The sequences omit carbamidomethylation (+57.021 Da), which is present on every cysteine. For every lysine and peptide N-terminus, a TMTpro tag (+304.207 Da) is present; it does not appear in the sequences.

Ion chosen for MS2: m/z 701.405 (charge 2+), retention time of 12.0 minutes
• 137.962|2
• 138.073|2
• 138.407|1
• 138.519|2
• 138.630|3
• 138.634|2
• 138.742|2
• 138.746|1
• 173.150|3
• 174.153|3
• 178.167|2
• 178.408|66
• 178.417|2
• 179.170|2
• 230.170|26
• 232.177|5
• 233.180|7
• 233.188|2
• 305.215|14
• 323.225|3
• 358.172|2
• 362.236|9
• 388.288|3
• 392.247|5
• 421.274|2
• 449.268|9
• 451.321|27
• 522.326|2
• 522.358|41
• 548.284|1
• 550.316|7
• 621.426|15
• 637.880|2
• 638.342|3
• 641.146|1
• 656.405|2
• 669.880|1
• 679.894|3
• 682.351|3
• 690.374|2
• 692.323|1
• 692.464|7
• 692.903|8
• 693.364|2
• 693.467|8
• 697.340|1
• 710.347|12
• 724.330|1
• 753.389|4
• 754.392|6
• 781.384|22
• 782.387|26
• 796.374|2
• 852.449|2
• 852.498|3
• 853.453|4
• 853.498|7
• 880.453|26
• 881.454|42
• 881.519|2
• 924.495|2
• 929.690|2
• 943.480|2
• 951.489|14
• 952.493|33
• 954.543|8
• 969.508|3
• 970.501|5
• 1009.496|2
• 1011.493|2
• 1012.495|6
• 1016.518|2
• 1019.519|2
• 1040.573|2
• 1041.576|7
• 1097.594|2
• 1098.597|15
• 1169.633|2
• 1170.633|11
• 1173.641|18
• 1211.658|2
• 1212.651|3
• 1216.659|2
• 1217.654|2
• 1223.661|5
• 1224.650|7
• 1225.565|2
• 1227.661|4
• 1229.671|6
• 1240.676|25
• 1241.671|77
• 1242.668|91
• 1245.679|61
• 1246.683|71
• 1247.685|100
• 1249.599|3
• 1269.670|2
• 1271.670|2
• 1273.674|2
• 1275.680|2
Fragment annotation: 305.22 whole tag | 362.24 b1 | 421.27 a2 | 449.27 b2 | 451.32 y1 | 522.33 a3 | 522.36 y2 | 550.32 b3 | 621.43 y3 | 682.35 a4 | 692.46 y4 | 710.35 b4 | 753.39 a5 | 781.38 b5 | 852.50 y5 | 880.45 b6 | 951.49 b7 | 1040.57 y7
First choice: GSTCAVAK
Confidence: 0.99
Intensity explained: 20% | Cleavages seen: 7 of 7 | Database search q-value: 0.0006 | From protein: Protein jagged-2 (JAG2, Q9Y219) | Taxon: Homo sapiens | Precursor neutral mass: 1400.795 Da | Stretches of unproven order: none

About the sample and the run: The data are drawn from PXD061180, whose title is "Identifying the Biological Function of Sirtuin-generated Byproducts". Sample: Homo sapiens. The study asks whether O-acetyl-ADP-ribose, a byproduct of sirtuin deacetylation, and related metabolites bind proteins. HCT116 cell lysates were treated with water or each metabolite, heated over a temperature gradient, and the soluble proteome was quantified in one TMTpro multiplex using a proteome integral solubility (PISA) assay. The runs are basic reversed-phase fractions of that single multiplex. Sample details: strain: HCT116; material: cell lysate; extract: soluble fraction after 48-58 °C heat gradient; multiplexed treatments: water control, O-acetyl-ADP-ribose, ADP-ribose, nicotinamide, NAD, AMP (1 mM each). enzyme=trypsin. The instrument in this experiment was Orbitrap Fusion Lumos; ions were fragmented by HCD.